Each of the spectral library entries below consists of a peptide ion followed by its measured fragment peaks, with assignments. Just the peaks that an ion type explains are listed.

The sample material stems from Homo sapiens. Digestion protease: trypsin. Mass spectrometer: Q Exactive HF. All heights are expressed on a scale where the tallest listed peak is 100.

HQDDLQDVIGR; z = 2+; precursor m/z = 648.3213
* 158.090:11 = y1-NH3
* 175.119:52 = y1
* 232.140:21 = y2
* 244.090:9 = internal QD
* 248.111:11 = b2-H2O
* 249.097:32 = b2-NH3
* 266.124:44 = b2
* 345.225:15 = y3
* 444.291:49 = y4
* 559.320:26 = y5
* 639.311:16 = prec-H2O(2+)
* 687.378:23 = y6
* 800.461:45 = y7
* 852.344:19 = b7
* 915.488:35 = y8
* 1030.516:100 = y9
* 1140.566:16 = y10-H2O
* 1141.552:30 = y10-NH3
* 1158.573:67 = y10
Certainty: almost certain

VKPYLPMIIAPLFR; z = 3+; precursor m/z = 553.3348
* 175.119:29 = y1
* 185.126:4 = internal IA
* 201.105:6 = internal PM-CO
* 211.144:26 = b2-NH3
* 229.100:20 = internal PM
* 233.128:21 = internal PY-CO
* 261.122:23 = internal PY
* 305.160:9 = y2-NH3
* 322.185:5 = y2
* 342.184:21 = internal LPM
* 358.212:5 = internal MII
* 374.207:19 = internal PYL
* 435.270:14 = y3
* 502.303:6 = internal KPYL
* 515.295:7 = y4-NH3
* 532.323:100 = y4
* 601.366:5 = b5
* 602.297:6 = internal PYLPM
* 603.362:68 = y5
* 716.445:63 = y6
* 829.461:28 = b7
* 942.538:14 = b8
* 1057.613:16 = y9
Certainty: almost certain

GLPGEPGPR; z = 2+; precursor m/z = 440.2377
* 155.081:34 = internal PG
* 158.092:4 = y1-NH3
* 171.113:3 = b2
* 175.119:16 = y1
* 255.145:12 = y2-NH3
* 284.124:24 = internal PGE
* 329.190:4 = y3
* 355.184:24 = y7(2+)
* 409.221:12 = y4-NH3
* 426.245:100 = y4
* 555.284:10 = y5
* 594.298:3 = y6-H2O
* 612.309:63 = y6
* 709.361:50 = y7
Certainty: almost certain

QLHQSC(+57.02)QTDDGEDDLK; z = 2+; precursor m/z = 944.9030
* 147.112:45 = y1
* 214.155:12 = a2
* 224.138:21 = b2-H2O
* 260.196:100 = y2
* 266.125:23 = internal HQ
* 361.196:16 = b3-H2O
* 362.181:23 = b3-NH3
* 375.221:36 = y3
* 379.207:65 = b3
* 490.243:59 = y4
* 577.275:12 = b5-NH3
* 676.312:57 = y6
* 791.334:40 = y7
* 1382.531:67 = y12
* 1493.551:35 = y13-NH3
* 1612.560:22 = b14-NH3
Certainty: almost certain

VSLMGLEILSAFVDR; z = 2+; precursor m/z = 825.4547
* 169.098:10 = b2-H2O
* 173.128:34 = internal SL-CO
* 175.119:53 = y1
* 201.123:19 = internal SL
* 215.138:10 = internal LE-CO
* 217.135:13 = internal LM-CO
* 243.135:10 = internal LE
* 245.132:8 = internal LM
* 282.180:49 = b3-H2O
* 302.153:11 = internal LMG
* 607.311:11 = y5
* 694.348:53 = y6
* 807.428:54 = y7
* 920.515:46 = y8
* 1049.559:77 = y9
* 1162.643:13 = y10
* 1219.656:100 = y11
* 1350.689:44 = y12
Certainty: almost certain